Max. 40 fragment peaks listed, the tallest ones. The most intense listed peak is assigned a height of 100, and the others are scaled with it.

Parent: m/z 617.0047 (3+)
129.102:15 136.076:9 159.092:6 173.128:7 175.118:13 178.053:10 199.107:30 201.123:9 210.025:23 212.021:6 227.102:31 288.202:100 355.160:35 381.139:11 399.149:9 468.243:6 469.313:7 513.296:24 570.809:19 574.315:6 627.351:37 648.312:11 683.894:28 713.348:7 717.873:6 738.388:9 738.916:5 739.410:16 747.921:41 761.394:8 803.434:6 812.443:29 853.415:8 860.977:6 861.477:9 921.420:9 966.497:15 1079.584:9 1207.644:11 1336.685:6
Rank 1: GAPEQILDLANARPDLR [almost certain]
Mods: none
Elemental formula: C79H133N25O26
Calculated mass: 1847.9854 Da
Precursor mass error: +3.7 ppm
Explained intensity: 68%
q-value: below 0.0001
Measured neutral mass: 1847.992 Da
Order taken from the database: G1-A2, L9-D15
Explained peaks: 175.118 y1, 288.202 y2, 513.296 y9²⁺, 570.809 y10²⁺, 627.351 y11²⁺, 683.894 y12²⁺, 747.921 y13²⁺, 812.443 y14²⁺, 860.977 y15²⁺, 574.315 y15³⁺, 355.160 b4, 738.916 y13-H2O²⁺, 739.410 y13-NH3²⁺, 803.434 y14-H2O²⁺, 199.107 PE-CO internal, 227.102 PE internal, 468.243 PEQI internal, 861.477 y15²⁺ M+1

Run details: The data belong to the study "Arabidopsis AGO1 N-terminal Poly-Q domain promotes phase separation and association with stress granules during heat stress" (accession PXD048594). Source organism: Arabidopsis thaliana. Sample conditions: material: seedlings, GFP immunoprecipitate. Enzymatic digestion was performed using trypsin. Acquired on Q Exactive Plus.